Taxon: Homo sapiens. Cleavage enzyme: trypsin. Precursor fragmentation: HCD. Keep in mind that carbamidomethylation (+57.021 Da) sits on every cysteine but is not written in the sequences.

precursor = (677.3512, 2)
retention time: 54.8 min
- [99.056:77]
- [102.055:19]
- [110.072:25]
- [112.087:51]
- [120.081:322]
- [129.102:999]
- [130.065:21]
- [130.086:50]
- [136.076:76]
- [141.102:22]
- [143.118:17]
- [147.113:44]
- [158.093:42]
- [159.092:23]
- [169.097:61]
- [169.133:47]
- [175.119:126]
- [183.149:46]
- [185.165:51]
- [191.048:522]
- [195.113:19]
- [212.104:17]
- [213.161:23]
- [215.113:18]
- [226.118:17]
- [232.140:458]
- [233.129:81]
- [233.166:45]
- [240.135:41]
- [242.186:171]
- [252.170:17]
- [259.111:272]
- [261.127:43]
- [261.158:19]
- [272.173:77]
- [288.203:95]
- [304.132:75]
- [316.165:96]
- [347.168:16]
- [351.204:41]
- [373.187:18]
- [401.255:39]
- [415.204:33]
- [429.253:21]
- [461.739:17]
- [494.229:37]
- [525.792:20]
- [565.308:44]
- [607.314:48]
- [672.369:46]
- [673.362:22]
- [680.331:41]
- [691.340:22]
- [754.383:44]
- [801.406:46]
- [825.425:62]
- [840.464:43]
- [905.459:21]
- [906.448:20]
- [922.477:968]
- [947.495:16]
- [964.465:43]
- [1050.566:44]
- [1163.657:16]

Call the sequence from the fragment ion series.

The 2+ precursor ion, m/z 677.3512, has neutral mass 1352.688 Da.

The y ions, taken from the C-terminus, build up from water plus a proton (19.018):
y1 175.119: +156.101 = R
y2 232.140: +57.021 = G
y3 347.168: +115.028 = D
y4 494.229: +147.061 = F
y5 607.314: +113.085 = L/I
y6 754.383: +147.069 = F
y7 825.425: +71.042 = A
y8 922.477: +97.052 = P
y9 1050.566: +128.089 = K
y10 1163.657: +113.091 = L/I
Last y ion to MH+: 190.04 = M(+15.99) with the terminal +43.01

b series, read from the N-terminus, beginning at a proton (1.007):
b1 191.048: +190.041 = M(+15.99) with the terminal +43.01
b2 304.132: +113.084 = L/I

The matching peptide is (+43.01)-M(+15.99)LKPAFIFDGR; 1352.691 Da is its calculated mass. The mass differences alone cannot distinguish L from I.

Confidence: 99%
Marked peaks:
175.119  y1 +R
232.140  y2 +G
347.168  y3 +D
494.229  y4 +F
607.314  y5 +I
754.383  y6 +F
825.425  y7 +A
922.477  y8 +P
461.739  y8 2+
1050.566  y9 +K
525.792  y9 2+
1163.657  y10 +L
191.048  b1 +(+43.01)-M(+15.99)
304.132  b2 +L
158.093  y1-NH3
215.113  y2-NH3
905.459  y8-NH3
240.135  b2-CH4SO
415.204  b3-NH3
141.102  PA-CO internal
169.097  PA internal
233.166  FI-CO internal
242.186  LK internal
261.158  FI internal
316.165  PAF internal
691.340  PAFIFD internal
112.087  imm. R-NH3
120.081  imm. F